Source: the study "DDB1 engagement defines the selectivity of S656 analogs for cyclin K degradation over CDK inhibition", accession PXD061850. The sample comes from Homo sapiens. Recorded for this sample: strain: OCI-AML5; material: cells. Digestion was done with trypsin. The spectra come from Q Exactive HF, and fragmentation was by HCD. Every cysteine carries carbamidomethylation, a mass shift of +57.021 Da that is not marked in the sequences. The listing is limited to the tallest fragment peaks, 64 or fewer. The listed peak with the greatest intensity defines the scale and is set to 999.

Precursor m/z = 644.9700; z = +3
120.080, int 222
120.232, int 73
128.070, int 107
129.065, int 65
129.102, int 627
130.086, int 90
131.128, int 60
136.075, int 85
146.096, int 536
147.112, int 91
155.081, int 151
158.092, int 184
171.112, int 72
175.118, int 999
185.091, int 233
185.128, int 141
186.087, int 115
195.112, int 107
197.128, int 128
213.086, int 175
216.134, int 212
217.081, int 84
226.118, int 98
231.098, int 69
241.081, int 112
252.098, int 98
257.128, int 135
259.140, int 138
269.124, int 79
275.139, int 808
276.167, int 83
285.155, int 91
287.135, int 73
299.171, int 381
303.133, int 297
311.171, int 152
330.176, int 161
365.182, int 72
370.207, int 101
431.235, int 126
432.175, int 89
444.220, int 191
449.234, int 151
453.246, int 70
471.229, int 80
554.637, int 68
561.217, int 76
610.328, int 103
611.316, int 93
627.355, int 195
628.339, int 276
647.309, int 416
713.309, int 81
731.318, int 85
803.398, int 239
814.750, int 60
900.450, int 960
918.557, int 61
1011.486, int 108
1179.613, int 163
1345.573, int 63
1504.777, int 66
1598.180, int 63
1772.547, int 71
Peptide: (+26)-EFEEESKQPGVSEQQR 90%
Error: +1.1 ppm
Share of listed intensity explained: 46%
Bonds covered: 8 of 15
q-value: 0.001
From protein: Metastasis-associated protein MTA2 (MTA2, O94776)
Precursor neutral mass: 1931.888 Da
Identified fragments:
120.080 F immonium
128.070 a1
155.081 internal PG
158.092 y1-NH3
175.118 y1
216.134 internal SK
217.081 internal ES
226.118 internal QP
275.139 a2
303.133 b2
365.182 y6-NH3 2+
431.235 y3
432.175 b3
561.217 b4
647.309 y5
803.398 y7
900.450 y8
1011.486 y9-NH3